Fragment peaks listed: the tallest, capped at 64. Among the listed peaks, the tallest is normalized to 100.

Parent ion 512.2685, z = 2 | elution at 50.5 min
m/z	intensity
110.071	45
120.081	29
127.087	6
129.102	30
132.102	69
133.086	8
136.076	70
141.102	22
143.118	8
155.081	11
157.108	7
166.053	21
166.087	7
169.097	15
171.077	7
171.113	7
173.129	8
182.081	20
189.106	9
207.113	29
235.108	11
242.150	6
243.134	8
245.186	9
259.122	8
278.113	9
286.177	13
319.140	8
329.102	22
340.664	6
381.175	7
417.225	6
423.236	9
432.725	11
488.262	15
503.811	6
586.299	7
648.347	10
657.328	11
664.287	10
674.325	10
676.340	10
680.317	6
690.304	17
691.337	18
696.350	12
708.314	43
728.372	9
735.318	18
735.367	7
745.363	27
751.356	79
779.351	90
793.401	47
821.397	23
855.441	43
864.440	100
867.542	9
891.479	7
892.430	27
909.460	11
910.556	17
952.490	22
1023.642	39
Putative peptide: APYRSTCLL (0.99)
Error: +0.5 ppm
Matched intensity: 49%
Cleavages seen: 6 of 8
Protein match: FACT complex subunit SPT16 (SUPT16H, Q9Y5B9)
Protein positions: 809-817
Species: Homo sapiens
Interpreted peaks:
| m/z | ion |
|---|---|
| 132.102 | y1 |
| 245.186 | y2 |
| 855.441 | y7 |
| 952.490 | y8 |
| 169.097 | b2 |
| 488.262 | b4 |
| 676.340 | b6 |
| 779.351 | b7 |
| 892.430 | b8 |
| 381.175 | b7-18^2+ |
| 141.102 | a2 |
| 648.347 | a6 |
| 751.356 | a7 |
| 864.440 | a8 |
| 417.225 | PYR internal |
| 708.314 | PYRSTC internal |
| 136.076 | imm. Y |

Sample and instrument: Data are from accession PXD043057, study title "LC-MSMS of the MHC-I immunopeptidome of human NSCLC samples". Sample: Homo sapiens. Sample conditions: material: lung tumor tissue; clinical group: non-small cell lung carcinoma; extract: MHC class I immunoprecipitation (W6/32), eluted peptides. Sample preparation did not include digestion with a protease. Analysis was carried out on orbitrap.